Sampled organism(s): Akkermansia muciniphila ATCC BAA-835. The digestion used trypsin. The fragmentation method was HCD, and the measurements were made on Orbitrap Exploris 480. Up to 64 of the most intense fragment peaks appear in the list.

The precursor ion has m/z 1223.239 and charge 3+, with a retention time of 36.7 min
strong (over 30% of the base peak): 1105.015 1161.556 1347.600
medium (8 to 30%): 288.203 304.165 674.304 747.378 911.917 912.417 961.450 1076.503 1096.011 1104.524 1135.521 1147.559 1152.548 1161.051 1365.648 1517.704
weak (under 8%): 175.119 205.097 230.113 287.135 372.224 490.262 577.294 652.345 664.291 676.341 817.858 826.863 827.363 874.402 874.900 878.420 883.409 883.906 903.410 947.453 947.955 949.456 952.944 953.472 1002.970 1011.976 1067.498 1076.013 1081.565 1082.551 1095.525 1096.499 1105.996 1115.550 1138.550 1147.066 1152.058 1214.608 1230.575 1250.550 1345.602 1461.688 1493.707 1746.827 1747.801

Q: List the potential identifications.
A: FGVASSDKSHVDDYGSIGVTQGIPDGEAMAWSDLR 0.99

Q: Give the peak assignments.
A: y12 1347.600, b23²⁺+i 1161.556, y2 288.203, y12²⁺ 674.304, b18²⁺+i 912.417, y10 1135.521, b23²⁺ 1161.051, b18²⁺ 911.917, b19²⁺ 961.450, y14 1517.704, b3 304.165, b23-NH3²⁺ 1152.548, y6 747.378, b16-H2O²⁺ 817.858, b16²⁺+i 827.363, y4 490.262, y5 676.341, y8 949.456, b17-NH3²⁺ 874.900, b16²⁺ 826.863, b17-H2O 1747.801, b20²⁺ 1011.976, b17-H2O²⁺ 874.402, internal-TQG 287.135, y7 878.420, b20-H2O²⁺ 1002.970, b21-NH3²⁺ 1067.498, b2 205.097, b17²⁺+i 883.906, internal-TQ 230.113, b11 1115.550, y16 1746.827, b13 1345.602, y28-H2O²⁺ 1493.707, b23-H2O²⁺ 1152.058, y1 175.119, b19-NH3²⁺ 952.944, b17²⁺ 883.409, b18-NH3²⁺ 903.410, b7 664.291, b12 1230.575, y11 1250.550
Likely interfering peptide: FTQKFTSLQPVMQFADSDSLR [z=2] - y5 577.294, b5 652.345, b9 1081.565, y12 1365.648